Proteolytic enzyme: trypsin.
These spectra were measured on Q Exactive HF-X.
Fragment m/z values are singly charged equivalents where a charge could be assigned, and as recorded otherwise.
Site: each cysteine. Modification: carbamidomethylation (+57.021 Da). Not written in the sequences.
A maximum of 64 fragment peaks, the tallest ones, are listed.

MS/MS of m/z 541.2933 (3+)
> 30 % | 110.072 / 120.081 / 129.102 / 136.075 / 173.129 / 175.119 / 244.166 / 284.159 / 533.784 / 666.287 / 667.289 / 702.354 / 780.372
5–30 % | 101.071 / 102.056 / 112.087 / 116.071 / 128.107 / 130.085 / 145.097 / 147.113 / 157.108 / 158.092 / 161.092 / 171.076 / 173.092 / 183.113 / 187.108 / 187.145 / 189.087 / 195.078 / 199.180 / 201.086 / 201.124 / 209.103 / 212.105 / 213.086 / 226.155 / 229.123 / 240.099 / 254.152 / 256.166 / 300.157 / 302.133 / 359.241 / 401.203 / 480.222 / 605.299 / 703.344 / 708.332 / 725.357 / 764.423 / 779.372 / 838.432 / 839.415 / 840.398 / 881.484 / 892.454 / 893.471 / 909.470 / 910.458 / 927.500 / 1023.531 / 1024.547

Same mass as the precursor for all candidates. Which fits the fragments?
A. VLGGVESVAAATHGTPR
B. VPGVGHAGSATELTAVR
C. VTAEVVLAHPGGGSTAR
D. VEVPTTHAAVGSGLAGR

The answer is C.

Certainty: very strong
Peak identities: y8 = 702.354; Imm-H = 110.072; y1 = 175.119; a3 = 244.166; a2 = 173.129; b2-H2O = 183.113; b2 = 201.124; y10 = 910.458; y9 = 839.415; internal AEV = 300.157; Imm-E = 102.056; b3-H2O = 254.152; y11 = 1023.531; internal PGG = 212.105; y1-NH3 = 158.092; y7 = 605.299; Imm-R-NH3 = 112.087; y1-H2O = 157.108; internal TAE = 302.133; b4 = 401.203